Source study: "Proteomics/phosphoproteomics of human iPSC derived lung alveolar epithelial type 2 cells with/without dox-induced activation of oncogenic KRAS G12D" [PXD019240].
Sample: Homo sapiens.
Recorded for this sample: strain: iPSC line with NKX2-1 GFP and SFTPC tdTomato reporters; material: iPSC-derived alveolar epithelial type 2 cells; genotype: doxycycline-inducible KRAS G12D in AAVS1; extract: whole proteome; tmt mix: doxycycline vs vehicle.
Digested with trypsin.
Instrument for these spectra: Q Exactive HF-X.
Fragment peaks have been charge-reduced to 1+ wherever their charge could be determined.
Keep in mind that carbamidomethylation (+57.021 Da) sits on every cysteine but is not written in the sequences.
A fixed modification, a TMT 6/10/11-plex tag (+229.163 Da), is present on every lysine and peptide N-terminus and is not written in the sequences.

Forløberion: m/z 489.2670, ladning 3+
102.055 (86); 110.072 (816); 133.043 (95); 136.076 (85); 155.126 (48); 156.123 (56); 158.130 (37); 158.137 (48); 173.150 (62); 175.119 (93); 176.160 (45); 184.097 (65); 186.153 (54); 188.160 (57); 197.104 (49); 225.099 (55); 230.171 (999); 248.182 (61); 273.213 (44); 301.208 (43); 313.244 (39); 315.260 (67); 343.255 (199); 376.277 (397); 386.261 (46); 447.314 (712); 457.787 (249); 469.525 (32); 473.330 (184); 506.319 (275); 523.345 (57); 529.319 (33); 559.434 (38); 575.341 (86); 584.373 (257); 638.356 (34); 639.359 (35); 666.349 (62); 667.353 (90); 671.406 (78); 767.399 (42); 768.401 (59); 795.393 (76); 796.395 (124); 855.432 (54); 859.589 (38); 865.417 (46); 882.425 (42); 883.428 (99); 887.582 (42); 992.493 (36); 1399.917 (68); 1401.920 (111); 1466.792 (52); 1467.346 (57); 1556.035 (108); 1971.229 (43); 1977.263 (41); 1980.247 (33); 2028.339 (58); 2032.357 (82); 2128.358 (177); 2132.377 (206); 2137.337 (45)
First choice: LYCESHAK
Certainty: almost certain, 99%
Chemical formula: C59[13C]8H106N14[15N]2O18S; Precursor mass error: -0.6 ppm; Matched intensity: 58%; Taxon: Homo sapiens
Fragment assignments:
| m/z | ion |
|---|---|
| 376.277 | y1 |
| 447.314 | y2 |
| 584.373 | y3 |
| 671.406 | y4 |
| 343.255 | b1 |
| 506.319 | b2 |
| 666.349 | b3 |
| 795.393 | b4 |
| 882.425 | b5 |
| 315.260 | a1 |
| 638.356 | a3 |
| 767.399 | a4 |
| 197.104 | int(SH-CO) |
| 225.099 | int(SH) |
| 102.055 | Imm-E |
| 110.072 | Imm-H |
| 133.043 | Imm-C(cam) |
| 136.076 | Imm-Y |
| 230.171 | cleaved tag |